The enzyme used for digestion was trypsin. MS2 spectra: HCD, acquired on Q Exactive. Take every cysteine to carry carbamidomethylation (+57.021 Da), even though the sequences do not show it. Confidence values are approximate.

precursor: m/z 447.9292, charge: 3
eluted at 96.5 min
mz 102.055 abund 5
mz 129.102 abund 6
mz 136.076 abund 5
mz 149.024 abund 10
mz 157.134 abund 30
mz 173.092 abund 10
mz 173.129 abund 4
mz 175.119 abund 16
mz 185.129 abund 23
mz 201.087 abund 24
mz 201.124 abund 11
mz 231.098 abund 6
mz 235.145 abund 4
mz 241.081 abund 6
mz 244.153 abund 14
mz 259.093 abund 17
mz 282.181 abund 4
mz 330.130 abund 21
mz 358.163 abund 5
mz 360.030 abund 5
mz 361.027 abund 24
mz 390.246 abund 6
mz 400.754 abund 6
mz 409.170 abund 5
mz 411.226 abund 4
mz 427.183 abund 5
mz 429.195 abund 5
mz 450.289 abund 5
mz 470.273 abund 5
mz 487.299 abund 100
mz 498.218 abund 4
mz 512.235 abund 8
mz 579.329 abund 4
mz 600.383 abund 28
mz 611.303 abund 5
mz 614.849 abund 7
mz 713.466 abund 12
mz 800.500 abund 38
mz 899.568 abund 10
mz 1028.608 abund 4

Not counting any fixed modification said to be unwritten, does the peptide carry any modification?
Negative.

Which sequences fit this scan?
IAEEVSIIPSKR
Conf.: 0.99

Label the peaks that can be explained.
102.055: E immonium
157.134: a(2)
173.092: internal-AE-CO
173.129: internal-SI-CO
175.119: y(1)
185.129: b(2)
201.087: internal-AE
201.124: internal-SI
231.098: internal-EE-CO
235.145: y(4)-H2O++
241.081: internal-EE-H2O
244.153: y(4)++
259.093: internal-EE
330.130: internal-AEE
358.163: internal-EEV
390.246: y(3)
400.754: y(7)++
450.289: y(8)++
470.273: y(4)-NH3
487.299: y(4)
579.329: y(10)++
600.383: y(5)
611.303: b(6)-H2O
614.849: y(11)++
713.466: y(6)
800.500: y(7)
899.568: y(8)
1028.608: y(9)

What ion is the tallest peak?
At m/z 487.299 the ion is y(4), which denotes the last 4 residues (PSKR), charge 1+.

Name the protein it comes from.
40S ribosomal protein S17 (AXG93_700s1060, A0A176WPF4), residues 34 to 45.